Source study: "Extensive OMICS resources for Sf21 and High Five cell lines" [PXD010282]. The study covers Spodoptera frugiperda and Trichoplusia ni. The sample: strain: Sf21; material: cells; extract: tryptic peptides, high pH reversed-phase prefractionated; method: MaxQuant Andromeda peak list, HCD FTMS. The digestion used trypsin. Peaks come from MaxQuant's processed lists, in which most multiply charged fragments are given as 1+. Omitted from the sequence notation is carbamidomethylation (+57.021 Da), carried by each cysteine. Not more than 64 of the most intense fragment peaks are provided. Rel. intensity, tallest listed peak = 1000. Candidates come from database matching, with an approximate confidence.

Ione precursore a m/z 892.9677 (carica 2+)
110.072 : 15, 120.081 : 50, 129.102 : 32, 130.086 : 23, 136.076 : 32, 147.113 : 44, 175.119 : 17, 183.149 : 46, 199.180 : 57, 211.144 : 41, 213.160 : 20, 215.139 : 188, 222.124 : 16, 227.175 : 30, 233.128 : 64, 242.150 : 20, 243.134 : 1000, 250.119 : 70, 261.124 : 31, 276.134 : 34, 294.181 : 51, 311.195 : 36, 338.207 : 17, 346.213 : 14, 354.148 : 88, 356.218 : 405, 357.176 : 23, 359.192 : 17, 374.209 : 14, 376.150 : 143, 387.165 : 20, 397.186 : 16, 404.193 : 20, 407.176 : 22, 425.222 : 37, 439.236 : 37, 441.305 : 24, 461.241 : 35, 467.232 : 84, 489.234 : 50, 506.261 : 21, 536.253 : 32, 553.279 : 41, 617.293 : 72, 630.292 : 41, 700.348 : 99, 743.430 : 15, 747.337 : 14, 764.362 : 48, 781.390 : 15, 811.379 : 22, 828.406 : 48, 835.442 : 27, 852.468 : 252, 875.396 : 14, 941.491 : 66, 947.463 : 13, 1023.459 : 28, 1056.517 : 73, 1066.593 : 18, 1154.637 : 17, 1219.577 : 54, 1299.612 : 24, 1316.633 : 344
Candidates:
  IELLPYDLQFQMFK (prob. 0.99)
Backbone bonds with an ion: 12 of 13
Order not shown by the fragments: I1-E2
Marked peaks: 243.134 b2 | 356.218 b3 | 1316.633 y10 | 215.139 a2 | 376.150 internal-PYD | 700.348 y5 | 1056.517 y8 | 617.293 internal-PYDLQ | 941.491 y7 | 233.128 internal-PY-CO | 199.180 internal-LL-CO | 1219.577 y9 | 294.181 y2 | 489.234 internal-LPYD | 120.081 immonium F | 828.406 y6 | 764.362 internal-PYDLQF | 183.149 internal-LP-CO | 147.113 y1 | 553.279 y4 | 211.144 internal-LP | 425.222 y3 | 276.134 internal-QF | 536.253 y4-NH3 | 136.076 immonium Y | 129.102 y1-H2O | 261.124 internal-PY | 227.175 internal-LL | 1299.612 y10-NH3 | 357.176 internal-DLQ | 130.086 y1-NH3 | 407.176 internal-FQM | 811.379 y6-NH3 | 404.193 internal-QFQ | 242.150 internal-LQ | 338.207 b3-H2O | 374.209 internal-LPY